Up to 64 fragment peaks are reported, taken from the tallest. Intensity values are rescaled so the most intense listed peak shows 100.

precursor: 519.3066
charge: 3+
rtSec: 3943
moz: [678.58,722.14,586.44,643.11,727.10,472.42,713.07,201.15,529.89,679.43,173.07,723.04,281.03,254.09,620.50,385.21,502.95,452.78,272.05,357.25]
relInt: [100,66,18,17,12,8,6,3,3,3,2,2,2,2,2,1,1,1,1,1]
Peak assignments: 472.42 is y8^2; 529.89 is y9^2 +D; 586.44 is y10^2 +L; 643.11 is y11^2 +L; 678.58 is y12^2 +A; 722.14 is y13^2 +S; 201.15 is b2 +IS; 385.21 is b4 +AL; 713.07 is y13-18^2; 173.07 is a2
What it could be:
#1 ISALLDIGLRDLEK | 0.90
Modifications: none | Chemical formula: C69H122N18O22 | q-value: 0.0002 | Order not shown by the fragments: I7-K14

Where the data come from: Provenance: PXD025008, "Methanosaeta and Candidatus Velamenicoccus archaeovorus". Experimental condition: run type: fraction series; organism: Methanosaeta and Candidatus Velamenicoccus archaeovorus (enrichment culture); material: cells; medium: methanogenic medium with limonene as carbon source; extract: 10 000 S pellet (10kS cells); fraction: gel slice 01. Peptides were produced with trypsin as the protease. Which instrument and fragmentation? LTQ Orbitrap Velos and CID. Fragments were measured at unit resolution, so match them within 0.5 m/z.